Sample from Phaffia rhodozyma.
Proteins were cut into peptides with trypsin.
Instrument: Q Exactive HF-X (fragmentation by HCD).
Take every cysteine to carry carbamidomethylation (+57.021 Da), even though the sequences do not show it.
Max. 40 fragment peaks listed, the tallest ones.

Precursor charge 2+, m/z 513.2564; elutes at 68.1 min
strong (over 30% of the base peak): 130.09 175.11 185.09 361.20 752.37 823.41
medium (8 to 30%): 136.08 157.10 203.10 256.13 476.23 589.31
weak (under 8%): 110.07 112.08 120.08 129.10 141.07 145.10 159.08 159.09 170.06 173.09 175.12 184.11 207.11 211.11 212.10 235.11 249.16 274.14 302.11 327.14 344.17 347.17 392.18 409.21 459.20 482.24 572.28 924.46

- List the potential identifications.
  TTAYLDWR [firm, 99%]

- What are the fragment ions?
  immonium Y at 136.08 | int TA-CO at 145.10 | immonium W at 159.09 | int TA at 173.09 | a2 at 175.11 | y1 at 175.12 | b2-H2O at 185.09 | b2 at 203.10 | int AY-CO at 207.11 | int AY at 235.11 | b3-H2O at 256.13 | b3 at 274.14 | int DW at 302.11 | y2-NH3 at 344.17 | y2 at 361.20 | int YLD at 392.18 | y3-NH3 at 459.20 | y3 at 476.23 | y4-NH3 at 572.28 | y4 at 589.31 | y5 at 752.37 | y6 at 823.41 | y7 at 924.46

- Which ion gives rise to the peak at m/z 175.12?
  m/z: 175.12 | Ion: y1 | Description: the last residue (R), charge 1+

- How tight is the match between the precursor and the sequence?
  Against the calculated m/z of 513.2562, the error is +0.4 ppm.